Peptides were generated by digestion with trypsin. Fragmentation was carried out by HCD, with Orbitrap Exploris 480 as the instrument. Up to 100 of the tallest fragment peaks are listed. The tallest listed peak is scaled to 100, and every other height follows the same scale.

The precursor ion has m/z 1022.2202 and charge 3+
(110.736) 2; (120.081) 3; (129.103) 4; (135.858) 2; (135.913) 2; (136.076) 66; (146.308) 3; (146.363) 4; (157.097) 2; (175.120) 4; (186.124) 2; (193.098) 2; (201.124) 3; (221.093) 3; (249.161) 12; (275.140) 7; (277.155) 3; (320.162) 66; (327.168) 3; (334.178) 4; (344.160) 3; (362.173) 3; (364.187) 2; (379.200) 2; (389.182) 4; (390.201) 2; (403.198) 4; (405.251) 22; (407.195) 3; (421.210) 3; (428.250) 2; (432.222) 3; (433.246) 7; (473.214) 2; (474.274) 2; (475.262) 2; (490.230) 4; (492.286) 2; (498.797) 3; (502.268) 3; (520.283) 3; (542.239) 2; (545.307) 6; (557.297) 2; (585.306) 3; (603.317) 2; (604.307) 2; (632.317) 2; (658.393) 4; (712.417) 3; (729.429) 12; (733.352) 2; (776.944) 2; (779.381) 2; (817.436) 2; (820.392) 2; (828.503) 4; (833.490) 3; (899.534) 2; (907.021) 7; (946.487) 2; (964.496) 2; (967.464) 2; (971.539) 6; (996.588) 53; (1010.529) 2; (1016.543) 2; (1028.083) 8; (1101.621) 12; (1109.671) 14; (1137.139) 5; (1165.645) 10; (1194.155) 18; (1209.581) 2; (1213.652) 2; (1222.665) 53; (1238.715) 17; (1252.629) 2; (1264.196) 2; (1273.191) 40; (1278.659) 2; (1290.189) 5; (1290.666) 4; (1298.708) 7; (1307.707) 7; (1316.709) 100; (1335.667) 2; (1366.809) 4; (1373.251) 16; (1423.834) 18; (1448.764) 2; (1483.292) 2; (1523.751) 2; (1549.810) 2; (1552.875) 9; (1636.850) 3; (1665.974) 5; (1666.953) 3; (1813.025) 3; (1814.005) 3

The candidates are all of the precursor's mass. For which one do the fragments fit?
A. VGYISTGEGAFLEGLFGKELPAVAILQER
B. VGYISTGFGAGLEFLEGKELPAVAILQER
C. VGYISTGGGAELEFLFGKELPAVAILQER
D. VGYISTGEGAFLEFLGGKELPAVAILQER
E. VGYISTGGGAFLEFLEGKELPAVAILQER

The answer is VGYISTGGGAFLEFLEGKELPAVAILQER, option E.

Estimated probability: 0.99
Ion assignments:
175.120  y1
432.222  y3
545.307  y4
658.393  y5
729.429  y6
828.503  y7
899.534  y8
996.588  y9
498.797  y9++
1109.671  y10
1238.715  y11
1366.809  y12
1423.834  y13
712.417  y13++
1552.875  y14
776.944  y14++
1665.974  y15
833.490  y15++
1813.025  y16
907.021  y16++
971.539  y17++
1028.083  y18++
1101.621  y19++
1137.139  y20++
1165.645  y21++
1194.155  y22++
1222.665  y23++
1273.191  y24++
1316.709  y25++
1373.251  y26++
1483.292  y28++
157.097  b2
320.162  b3
433.246  b4
520.283  b5
1252.629  b13
1213.652  y23-H2O++
1264.196  y24-H2O++
1307.707  y25-H2O++
502.268  b5-H2O
603.317  b6-H2O
129.103  a2
405.251  a4
492.286  a5
1016.543  parent-NH3+++
186.124  GK internal
193.098  GY-CO internal
201.124  IS internal
221.093  GY internal
249.161  YI-CO internal
277.155  YI internal
334.178  GYI internal
364.187  YIS internal
390.201  FLE internal
421.210  GYIS internal
428.250  LEGK internal
120.081  Imm-F
136.076  Imm-Y